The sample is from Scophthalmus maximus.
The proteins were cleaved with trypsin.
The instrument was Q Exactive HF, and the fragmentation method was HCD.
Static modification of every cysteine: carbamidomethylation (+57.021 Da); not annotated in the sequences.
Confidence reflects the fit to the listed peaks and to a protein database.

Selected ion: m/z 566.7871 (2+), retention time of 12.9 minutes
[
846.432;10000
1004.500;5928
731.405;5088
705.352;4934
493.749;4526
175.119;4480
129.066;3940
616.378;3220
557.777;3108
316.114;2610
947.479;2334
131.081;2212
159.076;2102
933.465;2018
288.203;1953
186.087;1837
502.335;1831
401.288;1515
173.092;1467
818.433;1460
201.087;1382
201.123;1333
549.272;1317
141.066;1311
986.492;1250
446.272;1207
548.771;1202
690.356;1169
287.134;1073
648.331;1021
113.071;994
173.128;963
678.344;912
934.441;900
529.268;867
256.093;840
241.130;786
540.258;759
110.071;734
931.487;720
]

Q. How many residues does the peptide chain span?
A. A total of 11 residues.

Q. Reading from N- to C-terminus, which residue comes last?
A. R = arginine.

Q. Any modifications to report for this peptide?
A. No modification to report.

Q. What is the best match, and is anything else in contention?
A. GAGTDDNTLIR (probable, 90%)

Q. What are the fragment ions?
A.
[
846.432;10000 y7
1004.500;5928 y9
731.405;5088 y6
705.352;4934 ?
493.749;4526 y9-H2O²⁺
175.119;4480 y1
129.066;3940 b2
616.378;3220 y5
557.777;3108 parent-H2O²⁺
316.114;2610 ?
947.479;2334 y8
131.081;2212 internal-GT-CO
159.076;2102 internal-GT
933.465;2018 ?
288.203;1953 y2
186.087;1837 b3
502.335;1831 y4
401.288;1515 y3
173.092;1467 ?
818.433;1460 ?
201.087;1382 ?
201.123;1333 ?
549.272;1317 ?
141.066;1311 internal-GT-H2O
986.492;1250 y9-H2O
446.272;1207 ?
548.771;1202 ?
690.356;1169 ?
287.134;1073 b4
648.331;1021 ?
113.071;994 ?
173.128;963 ?
678.344;912 ?
934.441;900 ?
529.268;867 y10-H2O²⁺
256.093;840 ?
241.130;786 ?
540.258;759 ?
110.071;734 ?
931.487;720 ?
]